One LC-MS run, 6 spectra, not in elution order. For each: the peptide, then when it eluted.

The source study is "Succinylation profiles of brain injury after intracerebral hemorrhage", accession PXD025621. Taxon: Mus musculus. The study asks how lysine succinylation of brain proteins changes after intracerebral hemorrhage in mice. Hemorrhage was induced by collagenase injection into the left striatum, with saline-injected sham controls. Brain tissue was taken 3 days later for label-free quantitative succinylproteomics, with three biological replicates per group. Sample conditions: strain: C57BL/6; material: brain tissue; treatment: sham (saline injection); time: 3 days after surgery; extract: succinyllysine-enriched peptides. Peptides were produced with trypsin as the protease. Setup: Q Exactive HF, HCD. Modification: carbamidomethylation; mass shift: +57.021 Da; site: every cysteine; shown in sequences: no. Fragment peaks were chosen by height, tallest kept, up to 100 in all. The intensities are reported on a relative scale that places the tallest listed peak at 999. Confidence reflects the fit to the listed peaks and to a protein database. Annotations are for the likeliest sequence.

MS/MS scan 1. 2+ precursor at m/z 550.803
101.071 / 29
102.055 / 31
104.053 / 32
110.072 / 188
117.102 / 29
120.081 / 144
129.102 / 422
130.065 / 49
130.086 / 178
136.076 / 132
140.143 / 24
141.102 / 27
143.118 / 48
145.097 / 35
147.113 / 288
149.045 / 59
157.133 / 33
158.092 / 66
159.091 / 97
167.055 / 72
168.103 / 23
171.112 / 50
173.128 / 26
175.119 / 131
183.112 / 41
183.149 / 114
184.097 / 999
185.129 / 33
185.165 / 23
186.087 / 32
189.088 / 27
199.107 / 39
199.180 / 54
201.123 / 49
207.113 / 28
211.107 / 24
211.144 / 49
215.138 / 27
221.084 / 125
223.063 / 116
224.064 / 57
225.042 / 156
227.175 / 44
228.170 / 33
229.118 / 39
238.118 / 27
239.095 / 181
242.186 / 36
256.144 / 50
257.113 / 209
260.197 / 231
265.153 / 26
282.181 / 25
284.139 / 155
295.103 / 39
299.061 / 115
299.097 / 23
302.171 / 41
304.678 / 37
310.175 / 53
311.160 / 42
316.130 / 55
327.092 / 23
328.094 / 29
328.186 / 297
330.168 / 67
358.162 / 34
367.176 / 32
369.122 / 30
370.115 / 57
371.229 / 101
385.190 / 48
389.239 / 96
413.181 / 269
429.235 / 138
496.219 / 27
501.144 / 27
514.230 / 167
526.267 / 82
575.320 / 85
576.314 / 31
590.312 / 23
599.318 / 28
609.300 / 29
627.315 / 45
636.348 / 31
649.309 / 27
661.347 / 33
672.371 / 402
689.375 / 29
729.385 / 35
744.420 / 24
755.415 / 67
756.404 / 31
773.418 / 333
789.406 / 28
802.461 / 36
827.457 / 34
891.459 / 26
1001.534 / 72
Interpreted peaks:
ion	m/z
y1	147.113
y2	260.197
y3	389.239
y4	575.320
y5	672.371
y6	773.418
y7	1001.534
b2	328.186
b3	429.235
y1-18	129.102
y1-17	130.086
y2-18	242.186
y3-18	371.229
y6-18	755.415
b2-18	310.175
b2-17	311.160
int. PWE	413.181
int. TPWE	514.230
int. PWEL	526.267
immonium E	102.055
immonium W	159.091
Matches:
  VK(+100.02)TPWELK (99%)
RT: 26.8 min

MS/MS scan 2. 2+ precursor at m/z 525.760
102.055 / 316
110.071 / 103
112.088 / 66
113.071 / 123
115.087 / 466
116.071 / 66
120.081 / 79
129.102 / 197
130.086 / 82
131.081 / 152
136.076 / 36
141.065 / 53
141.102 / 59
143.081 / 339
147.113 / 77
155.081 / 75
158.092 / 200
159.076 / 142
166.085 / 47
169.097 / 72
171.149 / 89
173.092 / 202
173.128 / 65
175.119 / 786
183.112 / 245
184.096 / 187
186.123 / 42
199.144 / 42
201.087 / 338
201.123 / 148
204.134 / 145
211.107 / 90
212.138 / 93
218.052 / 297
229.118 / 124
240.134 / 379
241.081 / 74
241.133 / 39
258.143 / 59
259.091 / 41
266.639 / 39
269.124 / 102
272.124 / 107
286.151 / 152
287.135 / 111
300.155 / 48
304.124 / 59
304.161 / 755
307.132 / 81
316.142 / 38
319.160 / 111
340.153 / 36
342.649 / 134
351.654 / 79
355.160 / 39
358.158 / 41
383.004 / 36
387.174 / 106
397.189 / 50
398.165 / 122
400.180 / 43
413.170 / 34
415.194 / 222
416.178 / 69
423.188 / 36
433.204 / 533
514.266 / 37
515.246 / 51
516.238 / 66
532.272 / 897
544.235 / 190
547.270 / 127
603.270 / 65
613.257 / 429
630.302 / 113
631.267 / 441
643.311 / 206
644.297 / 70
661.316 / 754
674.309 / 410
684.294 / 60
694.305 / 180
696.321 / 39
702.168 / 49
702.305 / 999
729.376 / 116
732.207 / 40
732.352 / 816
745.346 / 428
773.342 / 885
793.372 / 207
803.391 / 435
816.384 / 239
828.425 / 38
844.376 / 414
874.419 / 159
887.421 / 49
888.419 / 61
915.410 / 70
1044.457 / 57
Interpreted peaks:
ion	m/z
y1	147.113
y2	204.134
y3	319.160
y4	547.270
y5	694.305
y6	793.372
y6^2	397.189
b2	159.076
b3	258.143
b6	732.352
y1-18	129.102
y1-17	130.086
y2-18	186.123
y6-64	729.376
b2-18	141.065
b3-18	240.134
b7-18^2	415.194
a2	131.081
Matches:
  GTVVM(+15.99)K(+100.02)DGK (99%)
RT: 5.7 min

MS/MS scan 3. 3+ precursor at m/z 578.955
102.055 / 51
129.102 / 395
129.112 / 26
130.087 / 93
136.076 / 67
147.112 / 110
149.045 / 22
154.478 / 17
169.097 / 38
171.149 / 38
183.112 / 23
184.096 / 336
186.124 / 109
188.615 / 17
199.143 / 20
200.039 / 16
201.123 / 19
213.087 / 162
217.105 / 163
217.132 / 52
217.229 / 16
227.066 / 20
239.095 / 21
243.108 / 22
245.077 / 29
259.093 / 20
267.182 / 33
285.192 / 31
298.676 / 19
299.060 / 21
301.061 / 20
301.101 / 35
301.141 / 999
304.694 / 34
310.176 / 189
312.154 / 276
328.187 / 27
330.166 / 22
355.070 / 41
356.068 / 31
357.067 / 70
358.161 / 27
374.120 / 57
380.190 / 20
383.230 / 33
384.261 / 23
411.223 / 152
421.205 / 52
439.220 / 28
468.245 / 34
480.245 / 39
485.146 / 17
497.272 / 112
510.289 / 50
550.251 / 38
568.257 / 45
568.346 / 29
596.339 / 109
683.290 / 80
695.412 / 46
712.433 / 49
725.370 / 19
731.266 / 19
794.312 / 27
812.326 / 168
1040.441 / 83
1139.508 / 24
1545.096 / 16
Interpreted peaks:
ion	m/z
y1	147.112
y2	310.176
y3	439.220
y4	568.257
y5	683.290
y6	812.326
y7	1040.441
y8	1139.508
b2	186.124
b5	497.272
b6	596.339
b6^2	298.676
b7	695.412
y1-18	129.102
y1-17	130.087
y3-18	421.205
y4-18	550.251
y6-18	794.312
b2-17	169.097
b4-18	380.190
b5-17	480.245
a6	568.346
int. PDV	312.154
int. EDE	374.120
int. PDVV	411.223
int. PDVVV	510.289
immonium E	102.055
immonium Y	136.076
Matches:
  GKPDVVVK(+100.02)EDEEYK (99%)
RT: 11.8 min

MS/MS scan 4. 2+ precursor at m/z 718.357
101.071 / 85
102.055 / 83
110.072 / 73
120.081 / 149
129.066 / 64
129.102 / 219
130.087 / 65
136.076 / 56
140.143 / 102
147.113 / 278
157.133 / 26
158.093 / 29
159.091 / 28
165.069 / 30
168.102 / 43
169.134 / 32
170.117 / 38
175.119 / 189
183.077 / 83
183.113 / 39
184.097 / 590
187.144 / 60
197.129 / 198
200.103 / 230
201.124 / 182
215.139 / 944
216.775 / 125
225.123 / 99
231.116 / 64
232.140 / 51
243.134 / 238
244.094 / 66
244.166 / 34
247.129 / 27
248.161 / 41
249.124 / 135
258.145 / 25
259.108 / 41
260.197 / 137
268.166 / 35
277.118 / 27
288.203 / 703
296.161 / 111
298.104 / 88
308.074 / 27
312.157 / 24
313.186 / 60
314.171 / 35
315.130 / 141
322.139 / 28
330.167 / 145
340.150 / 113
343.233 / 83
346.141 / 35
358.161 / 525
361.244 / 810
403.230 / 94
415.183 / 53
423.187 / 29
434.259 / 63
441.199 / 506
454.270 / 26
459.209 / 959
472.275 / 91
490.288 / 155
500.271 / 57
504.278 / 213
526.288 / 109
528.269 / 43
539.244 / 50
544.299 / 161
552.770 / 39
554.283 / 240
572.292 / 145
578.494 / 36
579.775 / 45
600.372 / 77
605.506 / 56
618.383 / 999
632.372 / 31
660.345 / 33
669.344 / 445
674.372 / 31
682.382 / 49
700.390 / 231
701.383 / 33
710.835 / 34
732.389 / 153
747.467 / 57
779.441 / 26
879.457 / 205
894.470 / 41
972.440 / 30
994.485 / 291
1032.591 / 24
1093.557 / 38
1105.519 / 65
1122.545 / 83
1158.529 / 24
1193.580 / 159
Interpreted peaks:
ion	m/z
y1	175.119
y2	288.203
y3	403.230
y4	504.278
y5	732.389
y6	879.457
y7	994.485
y8	1122.545
y9	1193.580
b2	243.134
b3	314.171
y1-17	158.093
y8-17	1105.519
y8-18^2	552.770
b2-18	225.123
b3-18	296.161
b5-18	539.244
a1	102.055
a2	215.139
int. TDL-18	312.157
int. IAQ	313.186
int. AQD	315.130
int. TDL	330.167
immonium Q	101.071
immonium F	120.081
Matches:
  EIAQDFK(+100.02)TDLR (99%)
RT: 27.1 min

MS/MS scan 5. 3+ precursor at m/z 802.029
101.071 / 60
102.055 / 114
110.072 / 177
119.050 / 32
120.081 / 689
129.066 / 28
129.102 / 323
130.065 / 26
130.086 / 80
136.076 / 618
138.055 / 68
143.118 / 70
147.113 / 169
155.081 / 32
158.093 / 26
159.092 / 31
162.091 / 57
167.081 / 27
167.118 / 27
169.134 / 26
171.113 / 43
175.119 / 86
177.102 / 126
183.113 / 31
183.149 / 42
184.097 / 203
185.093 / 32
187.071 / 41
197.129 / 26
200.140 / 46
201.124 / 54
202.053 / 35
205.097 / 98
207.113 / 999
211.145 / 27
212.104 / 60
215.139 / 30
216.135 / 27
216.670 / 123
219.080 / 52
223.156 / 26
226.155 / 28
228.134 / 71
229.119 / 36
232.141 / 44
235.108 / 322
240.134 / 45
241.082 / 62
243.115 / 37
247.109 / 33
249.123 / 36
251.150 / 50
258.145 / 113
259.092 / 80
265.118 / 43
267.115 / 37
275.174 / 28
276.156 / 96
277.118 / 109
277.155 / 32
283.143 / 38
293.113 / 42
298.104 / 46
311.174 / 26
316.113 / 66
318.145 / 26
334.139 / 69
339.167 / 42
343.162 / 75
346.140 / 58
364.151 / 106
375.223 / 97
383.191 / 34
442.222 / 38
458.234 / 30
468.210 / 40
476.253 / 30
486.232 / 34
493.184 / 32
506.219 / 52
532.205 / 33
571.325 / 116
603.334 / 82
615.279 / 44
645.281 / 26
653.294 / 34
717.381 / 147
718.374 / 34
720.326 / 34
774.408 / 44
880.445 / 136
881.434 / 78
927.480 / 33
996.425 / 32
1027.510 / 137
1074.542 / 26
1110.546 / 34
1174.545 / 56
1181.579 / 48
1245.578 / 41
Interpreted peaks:
ion	m/z
y1	147.113
y2	276.156
y3	375.223
y4	603.334
y5	717.381
y6	880.445
y7	1027.510
y8	1174.545
y9	1245.578
b2	235.108
b3	364.151
b7	720.326
b9	996.425
y1-18	129.102
y1-17	130.086
y2-18	258.145
y8-64	1110.546
y9-64	1181.579
b3-18	346.140
b5-18	532.205
b6-18	645.281
a2	207.113
int. GL-28	143.118
int. GL	171.113
int. GF-28	177.102
int. EG	187.071
int. VE-28	201.124
int. GF	205.097
int. AM(+15.99)	219.080
int. GLG	228.134
int. VE	229.119
int. EE-18	241.082
int. FE-28	249.123
int. EE	259.092
int. EY-28	265.118
int. FE	277.118
int. EY	293.113
int. EEG-18	298.104
int. EEG	316.113
int. GFE	334.139
int. NK(+100.02)	343.162
int. FYNK(+100.02)	653.294
immonium E	102.055
immonium F	120.081
immonium Y	136.076
Matches:
  SFEEGLGFEYAM(+15.99)FYNK(+100.02)VEK (99%)
RT: 40.3 min

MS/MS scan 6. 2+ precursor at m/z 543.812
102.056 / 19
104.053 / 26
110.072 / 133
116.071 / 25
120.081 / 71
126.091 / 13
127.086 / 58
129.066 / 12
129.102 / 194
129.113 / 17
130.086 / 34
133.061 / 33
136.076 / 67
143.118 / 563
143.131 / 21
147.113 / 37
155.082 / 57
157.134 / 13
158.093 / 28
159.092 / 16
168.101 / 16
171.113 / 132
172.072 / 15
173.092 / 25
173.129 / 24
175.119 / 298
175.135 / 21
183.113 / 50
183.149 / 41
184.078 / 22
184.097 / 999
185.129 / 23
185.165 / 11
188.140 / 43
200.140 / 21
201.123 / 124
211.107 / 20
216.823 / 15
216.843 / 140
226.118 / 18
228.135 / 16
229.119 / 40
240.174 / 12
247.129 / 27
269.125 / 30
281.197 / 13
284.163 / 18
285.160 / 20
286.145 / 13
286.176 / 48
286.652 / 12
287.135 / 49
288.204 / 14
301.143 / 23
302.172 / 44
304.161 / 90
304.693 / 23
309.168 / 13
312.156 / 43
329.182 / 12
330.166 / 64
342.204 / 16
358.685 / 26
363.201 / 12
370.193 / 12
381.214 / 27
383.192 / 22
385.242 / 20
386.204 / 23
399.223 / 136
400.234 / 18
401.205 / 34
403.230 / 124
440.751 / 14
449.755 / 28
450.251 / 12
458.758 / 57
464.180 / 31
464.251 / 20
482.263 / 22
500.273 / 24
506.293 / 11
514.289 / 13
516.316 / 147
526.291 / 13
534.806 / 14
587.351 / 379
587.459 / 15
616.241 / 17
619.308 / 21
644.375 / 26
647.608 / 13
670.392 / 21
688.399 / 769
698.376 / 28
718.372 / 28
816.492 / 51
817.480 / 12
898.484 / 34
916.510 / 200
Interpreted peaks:
ion	m/z
y1	175.119
y2	304.161
y3	403.230
y4	516.316
y5	587.351
y6	688.399
y7	916.510
y7^2	458.758
b2	171.113
b3	399.223
b4	500.273
y1-17	158.093
y2-17	287.135
y3-17	386.204
y6-18	670.392
y7-18^2	449.755
y7-17^2	450.251
y8-18^2	506.293
b3-18	381.214
b4-18	482.263
a2	143.118
precursor-18^2	534.806
int. TA-18	155.082
int. AL-28	157.134
int. TA	173.092
int. AL	185.129
int. VE-28	201.123
int. VE-18	211.107
int. VE	229.119
int. TAL	286.176
int. K(+100.02)T-28	302.172
int. K(+100.02)T-18	312.156
int. K(+100.02)T	330.166
int. LK(+100.02)	342.204
int. K(+100.02)TA-18	383.192
int. TALV	385.242
int. K(+100.02)TA	401.205
int. LK(+100.02)TA	514.289
immonium E	102.056
immonium R	129.113
Matches:
  GLK(+100.02)TALVER (99%)
RT: 20.8 min